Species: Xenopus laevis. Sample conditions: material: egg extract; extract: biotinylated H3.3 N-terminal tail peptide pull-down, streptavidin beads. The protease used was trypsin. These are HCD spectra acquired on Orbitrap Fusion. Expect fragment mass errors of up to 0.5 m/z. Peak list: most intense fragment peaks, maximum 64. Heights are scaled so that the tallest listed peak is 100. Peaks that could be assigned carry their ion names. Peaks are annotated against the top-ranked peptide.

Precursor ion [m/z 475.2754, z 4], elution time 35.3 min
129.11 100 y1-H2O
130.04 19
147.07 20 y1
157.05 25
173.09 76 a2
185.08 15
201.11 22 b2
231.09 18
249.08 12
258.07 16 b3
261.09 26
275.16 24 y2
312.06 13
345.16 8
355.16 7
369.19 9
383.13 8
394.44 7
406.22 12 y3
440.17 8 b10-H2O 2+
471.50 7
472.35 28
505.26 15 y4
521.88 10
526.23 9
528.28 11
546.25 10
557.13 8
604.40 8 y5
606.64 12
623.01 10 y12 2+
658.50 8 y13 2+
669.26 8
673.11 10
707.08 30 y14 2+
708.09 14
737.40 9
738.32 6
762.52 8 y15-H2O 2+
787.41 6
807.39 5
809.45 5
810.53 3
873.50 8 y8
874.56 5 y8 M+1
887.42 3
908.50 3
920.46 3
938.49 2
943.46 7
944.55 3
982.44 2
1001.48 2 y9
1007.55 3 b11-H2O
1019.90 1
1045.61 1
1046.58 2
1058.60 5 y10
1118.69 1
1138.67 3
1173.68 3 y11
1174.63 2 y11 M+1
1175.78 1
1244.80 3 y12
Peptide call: TVGVEPAADGKGVIVVMKK [0.99]
Mods: none
Elemental formula: C84H148N22O25S
Monoisotopic mass: 1897.0707 Da
Mass error: +1.0 ppm
Share of listed intensity explained: 52%
Backbone bonds with an ion: 14 of 18
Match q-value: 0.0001
Precursor neutral mass: 1897.072 Da